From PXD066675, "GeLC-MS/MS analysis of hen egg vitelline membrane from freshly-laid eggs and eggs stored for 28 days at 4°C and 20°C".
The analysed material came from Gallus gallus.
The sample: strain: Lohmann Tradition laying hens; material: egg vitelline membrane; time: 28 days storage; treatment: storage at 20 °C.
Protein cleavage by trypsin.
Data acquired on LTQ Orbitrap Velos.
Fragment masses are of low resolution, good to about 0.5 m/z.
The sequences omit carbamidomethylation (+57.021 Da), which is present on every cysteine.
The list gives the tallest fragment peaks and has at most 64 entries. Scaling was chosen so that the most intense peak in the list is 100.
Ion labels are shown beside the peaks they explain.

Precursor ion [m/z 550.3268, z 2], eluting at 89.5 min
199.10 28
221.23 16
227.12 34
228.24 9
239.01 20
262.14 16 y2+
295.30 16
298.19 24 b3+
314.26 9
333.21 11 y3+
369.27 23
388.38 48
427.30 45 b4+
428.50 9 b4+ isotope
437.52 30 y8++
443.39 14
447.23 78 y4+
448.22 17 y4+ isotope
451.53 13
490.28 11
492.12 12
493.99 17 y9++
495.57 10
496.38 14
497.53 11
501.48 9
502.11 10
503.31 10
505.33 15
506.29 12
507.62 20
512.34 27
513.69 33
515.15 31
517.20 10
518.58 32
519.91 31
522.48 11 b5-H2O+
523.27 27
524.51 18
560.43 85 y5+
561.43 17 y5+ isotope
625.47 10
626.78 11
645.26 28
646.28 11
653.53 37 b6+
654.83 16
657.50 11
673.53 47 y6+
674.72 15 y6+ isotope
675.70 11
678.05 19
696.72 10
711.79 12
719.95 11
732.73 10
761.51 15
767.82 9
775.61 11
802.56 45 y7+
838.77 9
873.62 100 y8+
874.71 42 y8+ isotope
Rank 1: LLAELLNASR
Confidence: 99%
Next best: none found
Share of listed intensity explained: 45% | Bonds covered: 8 of 9 | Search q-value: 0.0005 | Measured neutral mass: 1098.639 Da | Residues whose order the peaks leave open: S9-R10